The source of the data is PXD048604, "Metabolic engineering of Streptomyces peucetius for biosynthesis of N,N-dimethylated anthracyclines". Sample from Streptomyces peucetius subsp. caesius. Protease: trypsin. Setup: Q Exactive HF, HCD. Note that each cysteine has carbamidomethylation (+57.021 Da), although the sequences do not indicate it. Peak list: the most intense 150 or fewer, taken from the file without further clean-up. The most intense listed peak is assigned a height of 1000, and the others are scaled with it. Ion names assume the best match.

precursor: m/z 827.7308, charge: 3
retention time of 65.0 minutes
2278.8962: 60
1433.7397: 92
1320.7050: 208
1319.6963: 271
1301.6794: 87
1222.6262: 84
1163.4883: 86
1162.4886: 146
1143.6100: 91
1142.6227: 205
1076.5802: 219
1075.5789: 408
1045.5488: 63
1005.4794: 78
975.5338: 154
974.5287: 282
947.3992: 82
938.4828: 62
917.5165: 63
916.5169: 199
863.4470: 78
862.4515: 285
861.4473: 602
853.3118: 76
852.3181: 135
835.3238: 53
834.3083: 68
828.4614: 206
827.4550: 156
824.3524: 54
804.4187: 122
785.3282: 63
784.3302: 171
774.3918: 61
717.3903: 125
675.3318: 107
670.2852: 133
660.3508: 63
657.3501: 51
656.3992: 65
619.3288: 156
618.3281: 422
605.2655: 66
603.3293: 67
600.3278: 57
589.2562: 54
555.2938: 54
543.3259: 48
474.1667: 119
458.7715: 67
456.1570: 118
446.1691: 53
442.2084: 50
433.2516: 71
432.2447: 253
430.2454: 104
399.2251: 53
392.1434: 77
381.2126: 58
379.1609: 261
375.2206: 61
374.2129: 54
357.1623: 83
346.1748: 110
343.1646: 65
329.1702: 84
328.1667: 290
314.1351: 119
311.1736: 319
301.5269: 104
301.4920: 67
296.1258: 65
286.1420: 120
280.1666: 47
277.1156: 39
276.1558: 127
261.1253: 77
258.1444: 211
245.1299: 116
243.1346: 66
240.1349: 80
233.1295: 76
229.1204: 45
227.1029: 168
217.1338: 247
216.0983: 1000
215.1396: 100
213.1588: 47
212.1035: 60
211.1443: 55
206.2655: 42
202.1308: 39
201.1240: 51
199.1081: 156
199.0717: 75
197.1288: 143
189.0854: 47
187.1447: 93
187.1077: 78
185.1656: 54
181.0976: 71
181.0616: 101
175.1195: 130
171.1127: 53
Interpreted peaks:
276.1558,y2
375.2206,y3
432.2447,y4
618.3281,y5
717.3903,y6
804.4187,y7
861.4473,y8
974.5287,y9
1075.5789,y10
1222.6262,y11
1319.6963,y12
660.3508,y12^2
1433.7397,y13
216.0983,b2
379.1609,b3
605.2655,b5
852.3181,b7
1162.4886,b10
258.1444,y2-18
1301.6794,y12-18
199.0717,b2-17
834.3083,b7-18
171.1127,internal-LG
187.1077,internal-SV
187.1447,internal-TL-28
197.1288,internal-PV
199.1081,internal-PE-28
212.1035,internal-NP
215.1396,internal-TL
217.1338,internal-PF-28
227.1029,internal-PE
233.1295,internal-YP-28
245.1299,internal-PF
261.1253,internal-YP
286.1420,internal-GVE
296.1258,internal-PES-18
311.1736,internal-PVN
314.1351,internal-PES
328.1667,internal-PFT-18
346.1748,internal-PFT
474.1667,internal-PESC
555.2938,internal-PVNPF
670.2852,internal-PESCPV
329.1702,internal-PFT-18+i
433.2516,y4+i
619.3288,y5+i
862.4515,y8+i
863.4470,y8+2i
975.5338,y9+i
1076.5802,y10+i
1163.4883,b10+i
1320.7050,y12+i
Possible peptides:
  SQYPESCPVNPFTLGSVWGVEK: 0.99
Elemental formula: C112H165N27O35S
Calculated mass: 2480.1682 Da
Precursor mass error: +1.0 ppm
Explained intensity: 69%
Backbone bonds with an ion: 16 of 21
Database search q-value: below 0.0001
Stretches of unproven order: S1-Q2, P4-E5, S6-C7, P8-V9, E21-K22